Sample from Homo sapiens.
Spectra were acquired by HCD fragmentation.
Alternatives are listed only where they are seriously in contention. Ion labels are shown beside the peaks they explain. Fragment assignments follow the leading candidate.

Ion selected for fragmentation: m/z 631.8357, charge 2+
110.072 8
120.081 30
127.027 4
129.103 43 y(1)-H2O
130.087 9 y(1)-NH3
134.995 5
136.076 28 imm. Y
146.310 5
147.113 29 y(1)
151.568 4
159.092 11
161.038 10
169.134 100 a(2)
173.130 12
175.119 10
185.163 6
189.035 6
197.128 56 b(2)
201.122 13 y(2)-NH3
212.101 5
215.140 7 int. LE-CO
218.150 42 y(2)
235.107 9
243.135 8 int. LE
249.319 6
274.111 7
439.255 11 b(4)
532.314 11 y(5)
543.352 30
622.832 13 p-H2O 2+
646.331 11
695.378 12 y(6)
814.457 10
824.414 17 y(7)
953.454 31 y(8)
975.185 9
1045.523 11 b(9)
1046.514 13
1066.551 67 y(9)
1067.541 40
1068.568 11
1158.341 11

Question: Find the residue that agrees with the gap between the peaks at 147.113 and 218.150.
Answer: The residue matching the gap of 71.037 is alanine (A), residue mass 71.037.

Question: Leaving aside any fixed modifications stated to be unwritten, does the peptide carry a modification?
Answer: No modification to report.

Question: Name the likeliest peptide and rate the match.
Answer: PVLEEYKADAK
Match confidence: 0.99

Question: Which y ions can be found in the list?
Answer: y1, y2, y5, y6, y7, y8 and y9.

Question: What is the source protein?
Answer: Noelin (OLFM1, Q99784), residues 166 to 176.

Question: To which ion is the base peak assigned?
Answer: The signal at m/z 169.134 corresponds to a(2), namely the first 2 residues (PV), charge 1+, minus CO.

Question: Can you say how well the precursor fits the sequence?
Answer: From the calculated m/z, 631.8350, an error of +1.1 ppm follows.